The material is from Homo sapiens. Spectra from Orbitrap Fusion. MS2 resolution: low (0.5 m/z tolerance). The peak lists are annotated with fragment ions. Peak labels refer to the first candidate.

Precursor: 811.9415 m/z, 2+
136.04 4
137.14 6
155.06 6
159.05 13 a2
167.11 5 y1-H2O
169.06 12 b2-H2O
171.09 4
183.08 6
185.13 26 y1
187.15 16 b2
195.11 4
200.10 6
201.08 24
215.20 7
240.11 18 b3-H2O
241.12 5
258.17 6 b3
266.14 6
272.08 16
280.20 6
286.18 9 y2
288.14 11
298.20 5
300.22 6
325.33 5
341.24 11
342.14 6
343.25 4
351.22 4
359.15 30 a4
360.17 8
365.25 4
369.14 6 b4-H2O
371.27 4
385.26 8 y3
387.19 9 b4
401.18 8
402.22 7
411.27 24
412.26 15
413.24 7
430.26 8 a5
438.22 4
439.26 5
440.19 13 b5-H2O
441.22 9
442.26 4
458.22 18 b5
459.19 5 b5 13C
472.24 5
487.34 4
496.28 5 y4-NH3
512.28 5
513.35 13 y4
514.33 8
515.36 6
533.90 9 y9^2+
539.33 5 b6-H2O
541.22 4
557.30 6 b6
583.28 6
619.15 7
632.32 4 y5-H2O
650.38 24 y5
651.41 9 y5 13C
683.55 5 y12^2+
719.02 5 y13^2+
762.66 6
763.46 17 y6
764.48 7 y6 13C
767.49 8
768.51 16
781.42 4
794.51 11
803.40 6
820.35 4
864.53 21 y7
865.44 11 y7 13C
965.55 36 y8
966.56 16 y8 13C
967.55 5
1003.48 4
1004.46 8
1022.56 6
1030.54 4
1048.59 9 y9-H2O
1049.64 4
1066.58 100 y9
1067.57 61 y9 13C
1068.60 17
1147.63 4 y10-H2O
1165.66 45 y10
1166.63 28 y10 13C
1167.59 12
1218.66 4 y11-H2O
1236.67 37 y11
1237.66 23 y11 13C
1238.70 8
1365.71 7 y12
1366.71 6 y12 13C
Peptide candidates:
  VSAEAVTTTLHQVTR[+10.0083] (0.99)
Modifications: a heavy SILAC label on R15 | Calculated monoisotopic mass: 1621.8663 Da | Precursor error: +1.3 ppm | Bond coverage: 13 of 14 | Source protein: Anaphase-promoting complex subunit 2 (ANAPC2, Q9UJX6) | Taxon: Homo sapiens | Measured neutral mass: 1621.868 Da